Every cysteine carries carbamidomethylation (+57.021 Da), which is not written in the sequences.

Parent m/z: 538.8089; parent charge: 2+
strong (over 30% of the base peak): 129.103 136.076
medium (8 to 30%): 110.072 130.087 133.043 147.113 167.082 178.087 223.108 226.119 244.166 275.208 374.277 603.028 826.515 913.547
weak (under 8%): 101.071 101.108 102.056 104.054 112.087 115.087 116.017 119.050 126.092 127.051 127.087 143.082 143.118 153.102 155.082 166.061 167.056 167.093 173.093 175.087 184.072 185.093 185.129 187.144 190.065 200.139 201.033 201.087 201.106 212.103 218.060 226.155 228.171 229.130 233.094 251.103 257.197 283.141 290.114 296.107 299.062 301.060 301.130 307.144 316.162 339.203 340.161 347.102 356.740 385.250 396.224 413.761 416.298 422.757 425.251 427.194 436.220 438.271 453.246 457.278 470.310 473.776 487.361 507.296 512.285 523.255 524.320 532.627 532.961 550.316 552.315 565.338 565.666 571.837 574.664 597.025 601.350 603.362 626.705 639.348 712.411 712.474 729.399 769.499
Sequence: YSGGPQIVKK
Estimated probability: 99%
PTMs: none
Elemental formula: C49H81N13O14
Mass error: +0.6 ppm
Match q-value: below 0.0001
Precursor neutral mass: 1075.603 Da
Residues whose order the peaks leave open: P5-Q6
Annotation: [(101.071, "imm Q"), (101.108, "imm K"), (127.087, "int GP-CO"), (129.103, "y1-H2O"), (130.087, "y1-NH3"), (136.076, "imm Y"), (147.113, "y1"), (155.082, "int GP"), (212.103, "int GGP"), (223.108, "a2"), (226.119, "int PQ"), (228.171, "int VK"), (233.094, "b2-H2O"), (251.103, "b2"), (257.197, "y2-H2O"), (275.208, "y2"), (283.141, "int GPQ"), (290.114, "b3-H2O"), (339.203, "int PQI"), (340.161, "int GGPQ"), (356.740, "y6^2"), (374.277, "y3"), (385.250, "y7^2"), (396.224, "int GPQI"), (413.761, "y8^2"), (438.271, "int PQIV"), (457.278, "y9^2"), (487.361, "y4"), (712.474, "y6"), (769.499, "y7"), (826.515, "y8"), (913.547, "y9")]

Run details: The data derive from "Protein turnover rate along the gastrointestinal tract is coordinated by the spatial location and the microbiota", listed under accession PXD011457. Derived from Mus musculus. Sample conditions: fraction: SAX fraction pH 11. Cleaved with trypsin. The spectra were recorded with HCD fragmentation.